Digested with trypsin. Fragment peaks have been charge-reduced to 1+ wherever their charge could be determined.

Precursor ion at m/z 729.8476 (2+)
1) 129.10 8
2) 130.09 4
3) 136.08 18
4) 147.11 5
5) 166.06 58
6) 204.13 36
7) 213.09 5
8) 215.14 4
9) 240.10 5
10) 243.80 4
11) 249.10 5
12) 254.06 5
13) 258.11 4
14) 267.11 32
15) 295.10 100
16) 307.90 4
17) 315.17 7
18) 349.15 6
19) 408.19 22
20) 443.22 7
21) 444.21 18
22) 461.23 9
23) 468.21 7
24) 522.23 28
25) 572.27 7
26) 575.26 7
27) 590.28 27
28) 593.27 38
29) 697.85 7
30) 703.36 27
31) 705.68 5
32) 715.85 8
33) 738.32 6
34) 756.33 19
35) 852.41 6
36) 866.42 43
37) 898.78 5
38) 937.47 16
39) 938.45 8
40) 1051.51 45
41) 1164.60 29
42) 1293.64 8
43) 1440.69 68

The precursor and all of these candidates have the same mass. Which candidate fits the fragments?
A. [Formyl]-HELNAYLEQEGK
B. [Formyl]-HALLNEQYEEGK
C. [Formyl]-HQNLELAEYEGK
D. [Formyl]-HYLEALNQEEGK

A
Per candidate, the matched b and y ions number 16 for A, 4 for B, 5 for C and 5 for D.

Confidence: 90%
Explained peaks:
* 147.11 = y_1+
* 204.13 = y_2+
* 461.23 = y_4+
* 590.28 = y_5+
* 703.36 = y_6+
* 866.42 = y_7+
* 937.47 = y_8+
* 1051.51 = y_9+
* 1164.60 = y_10+
* 1293.64 = y_11+
* 166.06 = b_1+
* 295.10 = b_2+
* 408.19 = b_3+
* 522.23 = b_4+
* 593.27 = b_5+
* 756.33 = b_6+
* 129.10 = y_1-H2O+
* 130.09 = y_1-NH3+
* 315.17 = y_3-H2O+
* 443.22 = y_4-H2O+
* 444.21 = y_4-NH3+
* 572.27 = y_5-H2O+
* 575.26 = b_5-H2O+
* 738.32 = b_6-H2O+
* 267.11 = a_2+
* 240.10 = EQ-H2O internal
* 258.11 = EQ internal
* 349.15 = NAY internal
* 136.08 = imm. Y